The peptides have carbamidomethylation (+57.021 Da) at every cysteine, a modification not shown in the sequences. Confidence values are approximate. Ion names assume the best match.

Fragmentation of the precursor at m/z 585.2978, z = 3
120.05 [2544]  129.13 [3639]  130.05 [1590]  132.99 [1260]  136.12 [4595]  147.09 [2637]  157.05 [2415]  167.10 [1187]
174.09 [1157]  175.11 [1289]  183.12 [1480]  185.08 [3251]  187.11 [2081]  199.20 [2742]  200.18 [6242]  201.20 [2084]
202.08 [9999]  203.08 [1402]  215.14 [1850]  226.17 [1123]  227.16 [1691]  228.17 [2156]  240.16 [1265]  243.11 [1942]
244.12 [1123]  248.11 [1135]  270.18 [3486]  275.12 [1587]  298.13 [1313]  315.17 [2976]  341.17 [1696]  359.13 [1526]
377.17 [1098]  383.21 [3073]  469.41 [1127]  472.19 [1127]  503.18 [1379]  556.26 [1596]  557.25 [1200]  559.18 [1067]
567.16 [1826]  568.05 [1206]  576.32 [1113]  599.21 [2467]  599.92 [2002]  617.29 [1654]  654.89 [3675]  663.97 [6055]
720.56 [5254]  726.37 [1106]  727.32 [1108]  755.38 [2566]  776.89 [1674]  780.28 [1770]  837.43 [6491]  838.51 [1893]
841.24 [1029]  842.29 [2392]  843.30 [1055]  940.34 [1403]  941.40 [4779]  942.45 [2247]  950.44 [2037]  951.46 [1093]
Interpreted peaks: [(147.09, "y1 +K"), (275.12, "y2 +K"), (503.18, "y4 +VE"), (780.28, "y6 +YN"), (837.43, "y7 +G"), (950.44, "y8 +L"), (663.97, "y11 2+ +ESC"), (720.56, "y12 2+ +I"), (776.89, "y13 2+ +I"), (202.08, "b2 +SN"), (315.17, "b3 +I"), (129.13, "y1-H2O"), (185.08, "b2-NH3"), (298.13, "b3-NH3"), (174.09, "a2"), (556.26, "y9 2+ or y14 3+"), (617.29, "y5 or b11-H2O 2+"), (136.12, "immonium Y"), (838.51, "y7 isotope"), (951.46, "y8 isotope")]
Rank 1: SNIIESCLGYNVEKK, 0.99
Mods: only the fixed ones; Intensity explained: 42%

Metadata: Derived from Plasmodium berghei anka. Experimental condition: strain: ANKA. Fragment masses are of low resolution, good to about 0.5 m/z.